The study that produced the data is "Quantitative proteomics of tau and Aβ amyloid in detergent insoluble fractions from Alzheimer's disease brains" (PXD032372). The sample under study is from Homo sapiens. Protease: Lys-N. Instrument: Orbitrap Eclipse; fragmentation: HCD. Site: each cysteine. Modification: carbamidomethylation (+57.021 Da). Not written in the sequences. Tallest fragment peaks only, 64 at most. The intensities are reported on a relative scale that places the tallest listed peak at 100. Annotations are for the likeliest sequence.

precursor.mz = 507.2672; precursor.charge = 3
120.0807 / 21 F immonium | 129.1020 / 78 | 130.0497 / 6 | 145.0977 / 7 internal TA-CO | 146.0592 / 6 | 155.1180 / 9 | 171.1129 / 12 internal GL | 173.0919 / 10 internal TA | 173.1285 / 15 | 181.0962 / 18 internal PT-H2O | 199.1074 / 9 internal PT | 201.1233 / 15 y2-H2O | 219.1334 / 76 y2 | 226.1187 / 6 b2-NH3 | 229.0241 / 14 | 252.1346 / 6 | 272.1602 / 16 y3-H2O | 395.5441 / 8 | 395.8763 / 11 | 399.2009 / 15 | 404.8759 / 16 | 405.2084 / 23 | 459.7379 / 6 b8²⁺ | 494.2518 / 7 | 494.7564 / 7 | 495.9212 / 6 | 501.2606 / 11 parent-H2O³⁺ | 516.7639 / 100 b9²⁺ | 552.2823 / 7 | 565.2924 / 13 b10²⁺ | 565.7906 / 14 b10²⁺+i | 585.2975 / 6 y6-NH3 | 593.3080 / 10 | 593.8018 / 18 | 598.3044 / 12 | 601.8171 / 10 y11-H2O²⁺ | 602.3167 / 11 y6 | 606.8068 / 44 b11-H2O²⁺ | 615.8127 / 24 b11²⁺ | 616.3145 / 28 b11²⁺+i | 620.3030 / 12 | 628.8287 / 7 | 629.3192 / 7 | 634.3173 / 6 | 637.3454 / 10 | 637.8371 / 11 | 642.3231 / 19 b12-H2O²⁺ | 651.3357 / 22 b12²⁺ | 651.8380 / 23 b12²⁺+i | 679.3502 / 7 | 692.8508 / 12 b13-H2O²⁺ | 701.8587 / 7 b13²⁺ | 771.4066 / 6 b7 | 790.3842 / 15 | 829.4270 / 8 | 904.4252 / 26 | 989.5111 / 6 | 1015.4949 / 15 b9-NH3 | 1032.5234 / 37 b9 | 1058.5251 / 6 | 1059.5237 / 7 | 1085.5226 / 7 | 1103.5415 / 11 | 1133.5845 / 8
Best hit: KNGLSRDFNPTATV
Probability correct: 0.99
Mods: none | Molecular formula: C65H106N20O22 | Matched intensity: 59% | Backbone bonds with an ion: 7 of 13 | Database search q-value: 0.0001 | Protein's organism: Homo sapiens | Observed mass: 1518.780 Da | Stretches of unproven order: K1-D7